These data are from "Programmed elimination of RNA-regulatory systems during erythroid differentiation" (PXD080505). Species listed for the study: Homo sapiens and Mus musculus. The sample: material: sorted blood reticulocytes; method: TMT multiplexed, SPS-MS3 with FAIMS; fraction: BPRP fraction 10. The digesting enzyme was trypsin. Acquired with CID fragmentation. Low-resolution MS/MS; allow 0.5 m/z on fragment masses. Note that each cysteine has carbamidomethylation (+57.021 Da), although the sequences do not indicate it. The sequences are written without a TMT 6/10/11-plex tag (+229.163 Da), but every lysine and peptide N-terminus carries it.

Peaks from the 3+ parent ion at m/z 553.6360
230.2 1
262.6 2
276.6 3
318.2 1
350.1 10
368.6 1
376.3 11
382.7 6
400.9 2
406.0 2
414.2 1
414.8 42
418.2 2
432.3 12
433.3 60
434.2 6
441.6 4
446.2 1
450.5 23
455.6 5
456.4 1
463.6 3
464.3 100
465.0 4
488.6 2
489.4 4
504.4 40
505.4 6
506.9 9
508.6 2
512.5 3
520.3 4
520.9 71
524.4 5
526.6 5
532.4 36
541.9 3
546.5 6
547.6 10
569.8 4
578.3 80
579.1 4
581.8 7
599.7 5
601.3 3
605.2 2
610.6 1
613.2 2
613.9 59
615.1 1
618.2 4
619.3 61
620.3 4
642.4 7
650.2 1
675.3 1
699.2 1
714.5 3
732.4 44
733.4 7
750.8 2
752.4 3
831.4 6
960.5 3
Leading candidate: ANHM(ox)EVLDAGK [99%]
Modifications: oxidation on M4 | Elemental formula: C65[13C]8H121N17[15N]2O22S | Monoisotopic mass: 1657.8863 Da | Error: -0.1 ppm | Bond coverage: 7 of 10 | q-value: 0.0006 | Protein: Purine nucleoside phosphorylase (Pnp, P23492) | Residues: 255-265 | Protein's organism: Mus musculus
Explained peaks:
- b4^2, 350.1
- y1, 376.3
- b5^2, 414.8
- y2, 433.3
- y2 isotope, 434.2
- b6^2, 464.3
- y3, 504.4
- y3 isotope, 505.4
- b7^2, 520.9
- a3, 524.4
- parent-18^3, 547.6
- b8^2, 578.3
- y4-18, 601.3
- b9^2, 613.9
- y4, 619.3
- y4 isotope, 620.3
- b10^2, 642.4
- y5, 732.4
- y5 isotope, 733.4
- y6, 831.4
- y7, 960.5